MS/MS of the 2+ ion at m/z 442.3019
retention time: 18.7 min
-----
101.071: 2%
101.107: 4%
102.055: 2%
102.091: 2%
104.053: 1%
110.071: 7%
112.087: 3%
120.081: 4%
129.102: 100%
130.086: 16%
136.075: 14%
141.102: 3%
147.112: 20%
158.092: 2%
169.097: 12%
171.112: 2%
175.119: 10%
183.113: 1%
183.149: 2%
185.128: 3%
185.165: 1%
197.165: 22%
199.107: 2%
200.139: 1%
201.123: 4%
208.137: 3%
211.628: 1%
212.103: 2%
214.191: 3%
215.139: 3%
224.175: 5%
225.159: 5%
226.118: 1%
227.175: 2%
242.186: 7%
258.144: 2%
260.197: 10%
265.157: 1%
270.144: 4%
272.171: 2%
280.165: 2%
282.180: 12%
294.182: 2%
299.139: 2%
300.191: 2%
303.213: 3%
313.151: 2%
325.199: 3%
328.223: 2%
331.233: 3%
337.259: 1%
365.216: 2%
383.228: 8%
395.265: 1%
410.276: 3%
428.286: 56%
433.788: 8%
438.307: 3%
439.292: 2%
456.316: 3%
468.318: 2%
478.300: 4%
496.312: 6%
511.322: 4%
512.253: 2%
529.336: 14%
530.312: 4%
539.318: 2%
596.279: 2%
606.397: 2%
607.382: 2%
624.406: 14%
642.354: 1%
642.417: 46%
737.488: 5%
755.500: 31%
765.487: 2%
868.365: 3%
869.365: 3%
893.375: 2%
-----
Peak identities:
101.11 → a1
129.10 → y1-H2O
130.09 → y1-NH3
141.10 → int. PA-CO
147.11 → y1
169.10 → int. PA
171.11 → int. TP-CO
185.13 → int. AL
199.11 → int. TP
214.19 → a2
215.14 → int. LT
224.18 → b2-H2O
225.16 → b2-NH3
227.18 → int. IL
242.19 → b2
260.20 → y2
270.14 → int. TPA
282.18 → int. PAL
328.22 → int. ILT
331.23 → y3
337.26 → b3-H2O
383.23 → int. LTPA
410.28 → y4-H2O
428.29 → y4
433.79 → prec-NH3++
438.31 → b4-H2O
439.29 → b4-NH3
456.32 → b4
511.32 → y5-H2O
529.34 → y5
606.40 → b6-H2O
607.38 → b6-NH3
624.41 → b6
642.42 → y6
737.49 → b7
755.50 → y7
Potential peptides: {"KILTPALK": "99%"}
Chemical formula: C42H78N10O10; Precursor mass error: -1.1 ppm; Share of listed intensity explained: 75%; Observed mass: 882.589 Da; Residues whose order the peaks leave open: none

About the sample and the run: The sample material stems from Homo sapiens. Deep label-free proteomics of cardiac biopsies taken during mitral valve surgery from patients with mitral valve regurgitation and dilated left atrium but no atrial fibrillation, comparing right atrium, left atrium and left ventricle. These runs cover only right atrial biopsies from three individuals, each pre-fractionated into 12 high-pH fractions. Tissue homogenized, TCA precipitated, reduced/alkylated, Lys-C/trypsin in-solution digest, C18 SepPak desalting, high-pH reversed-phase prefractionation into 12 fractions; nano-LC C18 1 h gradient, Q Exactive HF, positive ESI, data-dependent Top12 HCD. Recorded for this sample: material: right atrium biopsy; clinical group: mitral valve regurgitation; fraction: 11. The enzyme used for digestion was trypsin. The technique used to fragment the peptides was HCD.